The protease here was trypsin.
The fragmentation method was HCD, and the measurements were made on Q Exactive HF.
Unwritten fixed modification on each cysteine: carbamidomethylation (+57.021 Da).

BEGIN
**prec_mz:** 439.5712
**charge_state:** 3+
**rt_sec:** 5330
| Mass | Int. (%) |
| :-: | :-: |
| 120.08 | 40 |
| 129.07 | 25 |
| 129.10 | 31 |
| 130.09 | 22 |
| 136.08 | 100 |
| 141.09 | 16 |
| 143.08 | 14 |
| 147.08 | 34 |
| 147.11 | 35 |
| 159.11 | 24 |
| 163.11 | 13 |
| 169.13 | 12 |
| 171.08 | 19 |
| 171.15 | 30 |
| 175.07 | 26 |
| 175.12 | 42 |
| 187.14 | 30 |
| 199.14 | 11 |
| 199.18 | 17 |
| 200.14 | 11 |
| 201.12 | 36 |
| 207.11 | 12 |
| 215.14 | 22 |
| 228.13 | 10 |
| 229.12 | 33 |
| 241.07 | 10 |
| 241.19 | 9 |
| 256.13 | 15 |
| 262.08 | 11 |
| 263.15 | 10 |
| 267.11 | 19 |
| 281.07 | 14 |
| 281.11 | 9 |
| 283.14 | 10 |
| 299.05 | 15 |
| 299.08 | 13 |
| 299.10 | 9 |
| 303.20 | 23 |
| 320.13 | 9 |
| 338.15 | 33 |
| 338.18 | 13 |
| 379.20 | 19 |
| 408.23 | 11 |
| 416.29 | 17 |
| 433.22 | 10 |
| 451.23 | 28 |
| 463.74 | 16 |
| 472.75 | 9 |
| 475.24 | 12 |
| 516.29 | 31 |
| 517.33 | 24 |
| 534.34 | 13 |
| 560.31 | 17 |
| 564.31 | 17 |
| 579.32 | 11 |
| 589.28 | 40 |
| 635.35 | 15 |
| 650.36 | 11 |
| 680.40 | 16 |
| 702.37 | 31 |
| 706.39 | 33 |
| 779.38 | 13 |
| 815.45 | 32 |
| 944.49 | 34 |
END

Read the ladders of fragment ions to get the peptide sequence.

Given a precursor m/z of 439.5712 and a charge of 3+, the neutral mass equals 1315.692 Da.

Start at 19.018 (water plus a proton) and follow the y series from the C-terminus:
y1 175.12: +156.10 = R
y2 338.18: +163.06 = Y
y3 475.24: +137.06 = H
y4 589.28: +114.04 = N
y5 702.37: +113.09 = L/I
y6 815.45: +113.08 = L/I
y7 944.49: +129.04 = E
Delta mass, final y ion to intact peptide (MH+): 372.21 = a gap that this step does not resolve

Together the steps give {372.21}ELLNHYR, with each open stretch written as its mass. Any L could be I.

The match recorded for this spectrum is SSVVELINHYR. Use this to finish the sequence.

- SSVV: calculated 372.201, observed 372.21
Its calculated mass is 1315.688 Da, and the precursor gives 1315.692.

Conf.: 0.99
Peak labels: imm Y 136.08, y1 175.12, y4 589.28, y7 944.49, a2 147.08, y6 815.45, y5 702.37, b2 175.07, y7-H2O 2+ 463.74, b3-H2O 256.13, y2 338.18, y3 475.24, y6 2+ 408.23, y7 2+ 472.75